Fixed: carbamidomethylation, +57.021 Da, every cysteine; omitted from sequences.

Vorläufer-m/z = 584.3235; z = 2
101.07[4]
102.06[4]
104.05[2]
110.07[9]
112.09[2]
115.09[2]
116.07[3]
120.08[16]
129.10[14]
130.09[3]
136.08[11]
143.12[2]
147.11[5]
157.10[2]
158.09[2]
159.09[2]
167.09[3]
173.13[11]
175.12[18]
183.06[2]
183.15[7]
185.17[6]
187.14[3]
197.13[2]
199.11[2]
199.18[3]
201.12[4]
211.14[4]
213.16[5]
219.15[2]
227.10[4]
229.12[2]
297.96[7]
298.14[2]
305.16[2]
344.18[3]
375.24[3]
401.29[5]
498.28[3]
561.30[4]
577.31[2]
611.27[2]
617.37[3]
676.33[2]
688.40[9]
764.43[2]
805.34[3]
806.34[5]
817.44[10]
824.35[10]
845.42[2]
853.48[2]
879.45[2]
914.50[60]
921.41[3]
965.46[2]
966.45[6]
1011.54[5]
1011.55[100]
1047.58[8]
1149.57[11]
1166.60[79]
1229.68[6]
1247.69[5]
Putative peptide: GVPPEATDLLR [99%]
Elemental formula: C51H86N14O17
Theoretical neutral mass: 1166.6295 Da
Error: +2.5 ppm
Matched intensity: 47%
Cleavages seen: 7 of 10
Protein: non-specific serine/threonine protein kinase (Tb07.10C21.210, Q582J2)
Position in protein: 365-375
Assigned peaks:
101.07[4] (unknown)
102.06[4] (immonium E)
104.05[2] (unknown)
110.07[9] (unknown)
112.09[2] (immonium R-NH3)
115.09[2] (unknown)
116.07[3] (unknown)
120.08[16] (unknown)
129.10[14] (a2)
130.09[3] (unknown)
136.08[11] (unknown)
143.12[2] (unknown)
147.11[5] (unknown)
157.10[2] (b2)
158.09[2] (y1-NH3)
159.09[2] (unknown)
167.09[3] (unknown)
173.13[11] (unknown)
175.12[18] (y1)
183.06[2] (unknown)
183.15[7] (unknown)
185.17[6] (unknown)
187.14[3] (unknown)
197.13[2] (int. VP)
199.11[2] (int. PE-CO)
199.18[3] (unknown)
201.12[4] (int. DL-CO)
211.14[4] (unknown)
213.16[5] (unknown)
219.15[2] (unknown)
227.10[4] (int. PE)
229.12[2] (int. DL)
297.96[7] (unknown)
298.14[2] (int. PEA)
305.16[2] (unknown)
344.18[3] (unknown)
375.24[3] (unknown)
401.29[5] (y3)
498.28[3] (unknown)
561.30[4] (unknown)
577.31[2] (unknown)
611.27[2] (int. PPEATD)
617.37[3] (y5)
676.33[2] (unknown)
688.40[9] (y6)
764.43[2] (unknown)
805.34[3] (unknown)
806.34[5] (unknown)
817.44[10] (y7)
824.35[10] (unknown)
845.42[2] (unknown)
853.48[2] (unknown)
879.45[2] (unknown)
914.50[60] (y8)
921.41[3] (unknown)
965.46[2] (unknown)
966.45[6] (unknown)
1011.54[5] (unknown)
1011.55[100] (y9)
1047.58[8] (unknown)
1149.57[11] (unknown)
1166.60[79] (unknown)
1229.68[6] (unknown)
1247.69[5] (unknown)

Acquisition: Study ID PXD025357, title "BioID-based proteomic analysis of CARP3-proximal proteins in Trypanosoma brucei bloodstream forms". Organism: Trypanosoma brucei. The study asks which proteins lie close to the flagellar tip protein CARP3, which is needed for social motility and tsetse fly salivary gland colonization in Trypanosoma brucei. Conditions of this sample: material: cells; time: bloodstream form. Proteolysis: trypsin. Instrument = Q Exactive. Fragment peaks have been charge-reduced to 1+ wherever their charge could be determined.